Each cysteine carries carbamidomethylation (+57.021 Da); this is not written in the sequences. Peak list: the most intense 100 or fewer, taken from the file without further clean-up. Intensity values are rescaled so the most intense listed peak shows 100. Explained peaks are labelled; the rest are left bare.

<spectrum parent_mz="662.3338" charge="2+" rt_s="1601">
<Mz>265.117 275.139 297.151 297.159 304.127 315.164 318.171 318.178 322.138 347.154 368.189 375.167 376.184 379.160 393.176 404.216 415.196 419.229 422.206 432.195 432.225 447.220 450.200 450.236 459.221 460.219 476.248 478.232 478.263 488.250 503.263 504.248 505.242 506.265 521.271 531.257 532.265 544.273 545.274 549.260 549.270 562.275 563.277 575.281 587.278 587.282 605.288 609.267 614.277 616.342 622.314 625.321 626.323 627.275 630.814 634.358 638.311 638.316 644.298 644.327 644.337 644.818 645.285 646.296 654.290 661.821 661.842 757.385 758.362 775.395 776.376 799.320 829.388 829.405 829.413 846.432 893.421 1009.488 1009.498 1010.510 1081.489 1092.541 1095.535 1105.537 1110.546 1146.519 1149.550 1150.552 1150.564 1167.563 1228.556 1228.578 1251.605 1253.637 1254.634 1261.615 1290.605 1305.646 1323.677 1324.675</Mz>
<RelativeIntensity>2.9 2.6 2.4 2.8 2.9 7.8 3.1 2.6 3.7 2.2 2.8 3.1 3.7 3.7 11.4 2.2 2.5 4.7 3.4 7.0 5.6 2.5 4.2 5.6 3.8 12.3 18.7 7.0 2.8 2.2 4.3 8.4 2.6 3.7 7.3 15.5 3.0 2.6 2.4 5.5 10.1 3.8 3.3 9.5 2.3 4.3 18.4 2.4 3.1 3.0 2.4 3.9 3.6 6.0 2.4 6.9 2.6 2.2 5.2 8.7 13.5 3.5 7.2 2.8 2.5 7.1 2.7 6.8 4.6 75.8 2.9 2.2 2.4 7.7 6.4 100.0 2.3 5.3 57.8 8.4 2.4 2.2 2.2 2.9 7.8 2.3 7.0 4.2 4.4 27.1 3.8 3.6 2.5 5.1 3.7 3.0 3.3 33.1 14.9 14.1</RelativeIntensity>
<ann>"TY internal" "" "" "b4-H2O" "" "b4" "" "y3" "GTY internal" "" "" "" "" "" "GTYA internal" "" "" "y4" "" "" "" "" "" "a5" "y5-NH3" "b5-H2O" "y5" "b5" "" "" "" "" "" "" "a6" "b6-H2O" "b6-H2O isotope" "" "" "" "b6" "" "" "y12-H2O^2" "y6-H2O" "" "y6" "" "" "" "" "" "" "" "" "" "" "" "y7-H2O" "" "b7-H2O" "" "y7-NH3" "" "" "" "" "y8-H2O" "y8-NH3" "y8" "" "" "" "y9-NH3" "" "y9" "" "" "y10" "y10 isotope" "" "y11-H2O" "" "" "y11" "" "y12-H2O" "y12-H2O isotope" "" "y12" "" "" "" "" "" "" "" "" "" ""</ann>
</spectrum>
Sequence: GVGTYAIGQ[Deamidated]GTNGK 99%
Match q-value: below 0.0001
Measured neutral mass: 1322.653 Da

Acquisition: The sample analysed here came from Chryseobacterium nematophagum. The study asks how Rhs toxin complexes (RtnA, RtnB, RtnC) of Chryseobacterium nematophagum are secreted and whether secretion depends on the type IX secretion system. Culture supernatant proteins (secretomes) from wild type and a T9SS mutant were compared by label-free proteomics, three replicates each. The sample: material: culture supernatant (secreted proteins); genotype: wild type; time: overnight culture; extract: TCA precipitation. Digestion protease: trypsin. The experiment used timsTOF HT as its mass spectrometer.